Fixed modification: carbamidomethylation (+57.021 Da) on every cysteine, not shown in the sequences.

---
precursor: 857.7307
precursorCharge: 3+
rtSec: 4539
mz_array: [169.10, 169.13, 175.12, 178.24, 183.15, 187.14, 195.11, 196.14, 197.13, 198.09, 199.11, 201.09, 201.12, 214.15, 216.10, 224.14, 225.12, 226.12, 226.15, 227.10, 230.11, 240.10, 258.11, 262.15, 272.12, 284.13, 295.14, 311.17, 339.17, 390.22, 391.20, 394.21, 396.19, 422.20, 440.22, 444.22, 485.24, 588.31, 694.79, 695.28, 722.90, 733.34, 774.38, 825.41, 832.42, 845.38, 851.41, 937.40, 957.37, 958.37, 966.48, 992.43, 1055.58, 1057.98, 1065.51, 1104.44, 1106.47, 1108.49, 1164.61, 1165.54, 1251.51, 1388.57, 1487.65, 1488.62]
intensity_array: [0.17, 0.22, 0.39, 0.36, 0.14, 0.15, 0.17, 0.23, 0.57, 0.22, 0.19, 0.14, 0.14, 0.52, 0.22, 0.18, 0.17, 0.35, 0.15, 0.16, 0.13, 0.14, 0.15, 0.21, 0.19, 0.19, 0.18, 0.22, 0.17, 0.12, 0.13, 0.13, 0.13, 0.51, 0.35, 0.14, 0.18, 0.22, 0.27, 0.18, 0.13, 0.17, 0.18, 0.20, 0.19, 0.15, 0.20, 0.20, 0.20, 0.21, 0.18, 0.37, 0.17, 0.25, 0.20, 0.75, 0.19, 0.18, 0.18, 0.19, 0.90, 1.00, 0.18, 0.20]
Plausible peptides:
1. QLNTIQN[+0.9840]AEAVHFFCNYEESR - medium, 80%
2. QLNTIQNAEAVHFFCNYEESR selected as M+1 - very low, 5%
Either deamidation, or the instrument picked a heavier isotope.
Protein: 4-aminobutyrate aminotransferase, mitochondrial (Abat, P61922)
Species: Mus musculus
Neutral mass: 2570.170 Da
Interpreted peaks for the leading candidate: 175.12 is y1+, 198.09 is int NT-H2O, 201.09 is int AE, 214.15 is a2+, 216.10 is int NT, 224.14 is b2-H2O+, 225.12 is b2-NH3+, 262.15 is y2+, 272.12 is int AEA, 295.14 is int FF, 339.17 is b3-NH3+, 391.20 is y3+, 440.22 is b4-NH3+, 694.79 is y10++, 937.40 is y15++, 957.37 is y7+, 958.37 is y7+ iso1, 992.43 is y16-H2O++, 1057.98 is y17++, 1104.44 is y8+, 1108.49 is y18++, 1251.51 is y9+, 1388.57 is y10+, 1487.65 is y11+

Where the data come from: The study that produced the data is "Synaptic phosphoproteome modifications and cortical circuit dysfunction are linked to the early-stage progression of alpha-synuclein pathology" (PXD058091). Origin (species): Mus musculus. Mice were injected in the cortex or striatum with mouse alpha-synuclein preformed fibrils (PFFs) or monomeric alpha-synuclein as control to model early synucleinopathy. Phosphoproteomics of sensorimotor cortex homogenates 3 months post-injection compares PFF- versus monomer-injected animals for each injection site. Experimental condition: strain: C57; material: sensorimotor cortex homogenate; treatment: monomeric alpha-synuclein (control); time: 3 months post-injection; extract: phosphopeptide enrichment (PolyMAC). Proteolytic enzyme: trypsin. Acquisition details: instrument Orbitrap Fusion Lumos, fragmentation HCD.